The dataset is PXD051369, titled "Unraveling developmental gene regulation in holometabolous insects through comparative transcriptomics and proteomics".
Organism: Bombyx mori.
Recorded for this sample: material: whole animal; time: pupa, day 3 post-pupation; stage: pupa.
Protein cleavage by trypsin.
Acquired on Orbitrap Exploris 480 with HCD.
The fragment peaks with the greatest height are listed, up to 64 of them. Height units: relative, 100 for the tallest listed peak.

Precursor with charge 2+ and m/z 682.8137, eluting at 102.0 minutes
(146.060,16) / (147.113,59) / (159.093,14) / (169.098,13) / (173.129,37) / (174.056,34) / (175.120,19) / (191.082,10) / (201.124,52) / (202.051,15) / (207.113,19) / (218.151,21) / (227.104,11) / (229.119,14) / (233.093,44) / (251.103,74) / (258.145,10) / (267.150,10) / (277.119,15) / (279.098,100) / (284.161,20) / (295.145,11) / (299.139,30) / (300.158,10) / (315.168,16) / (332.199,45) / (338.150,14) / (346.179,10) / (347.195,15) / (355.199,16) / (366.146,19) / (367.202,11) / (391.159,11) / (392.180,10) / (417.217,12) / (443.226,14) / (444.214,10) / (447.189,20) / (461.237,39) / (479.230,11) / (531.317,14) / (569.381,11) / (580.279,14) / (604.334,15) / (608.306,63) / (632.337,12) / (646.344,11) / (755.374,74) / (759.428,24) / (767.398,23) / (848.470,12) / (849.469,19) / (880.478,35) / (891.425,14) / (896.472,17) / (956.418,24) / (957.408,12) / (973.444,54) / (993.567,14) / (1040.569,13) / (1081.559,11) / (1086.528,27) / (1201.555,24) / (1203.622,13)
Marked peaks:
ion	m/z
b2	279.098
a2	251.103
y6	755.374
y5	608.306
y1	147.113
y7	973.444
y2-NH3	201.124
y4	461.237
y8	1086.528
y9	1201.555
y7-NH3	956.418
y2	218.151
internal DIW[+31.9898]	447.189
internal W[+31.9898]F	366.146
y3-NH3	315.168
internal FE	277.119
immonium W	159.093
internal W[+31.9898]F-CO	338.150
internal DI	229.119
y4-H2O	443.226
internal FEN	391.159
internal FF	295.145
internal IW[+31.9898]F	479.230
internal FF-CO	267.150
b3	392.180
y4-NH3	444.214
Proposed sequence: YDIW[+31.9898]FFENAK 90%
Modifications: dioxidation on W4
Monoisotopic mass: 1363.6085 Da
Error: +3.2 ppm
Backbone bonds with an ion: 8 of 9
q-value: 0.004